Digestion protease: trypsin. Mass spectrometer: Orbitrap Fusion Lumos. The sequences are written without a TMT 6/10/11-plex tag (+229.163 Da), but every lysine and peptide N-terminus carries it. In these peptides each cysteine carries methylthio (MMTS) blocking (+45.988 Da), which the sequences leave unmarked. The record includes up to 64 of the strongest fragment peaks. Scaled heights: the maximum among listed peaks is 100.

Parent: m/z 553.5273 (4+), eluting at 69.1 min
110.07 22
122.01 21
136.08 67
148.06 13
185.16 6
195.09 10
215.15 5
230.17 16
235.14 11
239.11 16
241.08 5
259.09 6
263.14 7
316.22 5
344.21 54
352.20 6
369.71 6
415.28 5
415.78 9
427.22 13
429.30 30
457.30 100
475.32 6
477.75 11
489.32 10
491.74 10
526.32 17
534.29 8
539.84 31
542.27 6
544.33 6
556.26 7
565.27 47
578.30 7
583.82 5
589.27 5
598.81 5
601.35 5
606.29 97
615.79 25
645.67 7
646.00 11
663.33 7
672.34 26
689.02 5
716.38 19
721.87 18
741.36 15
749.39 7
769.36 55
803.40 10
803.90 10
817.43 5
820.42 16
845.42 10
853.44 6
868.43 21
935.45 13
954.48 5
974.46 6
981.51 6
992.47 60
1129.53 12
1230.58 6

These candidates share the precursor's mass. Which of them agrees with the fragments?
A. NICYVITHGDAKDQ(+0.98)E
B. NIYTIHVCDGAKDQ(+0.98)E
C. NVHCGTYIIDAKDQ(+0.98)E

A, i.e. NICYVITHGDAKDQ(+0.98)E.

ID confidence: near certain
Annotated peaks:
  110.07 imm. H
  136.08 imm. Y
  148.06 y1
  195.09 int. HG
  230.17 tag ion
  235.14 int. YV-28
  239.11 int. TH
  259.09 y2-18
  263.14 int. YV
  316.22 a1
  344.21 b1
  352.20 int. ITH
  429.30 a2
  457.30 b2
  544.33 int. DAK
  556.26 y8-18(2+)
  565.27 y8(2+)
  578.30 a3
  589.27 b3-17
  601.35 int. GDAK
  606.29 b3
  615.79 y9(2+)
  645.67 b13(3+)
  646.00 b13(3+) 13C
  663.33 y10-18(2+)
  672.34 y10(2+)
  721.87 y11(2+)
  741.36 a4
  749.39 y4
  769.36 b4
  803.40 y12(2+)
  803.90 y12(2+) 13C
  820.42 y5
  868.43 b5
  935.45 y6
  974.46 y7-18
  981.51 b6
  992.47 y7
  1129.53 y8
  1230.58 y9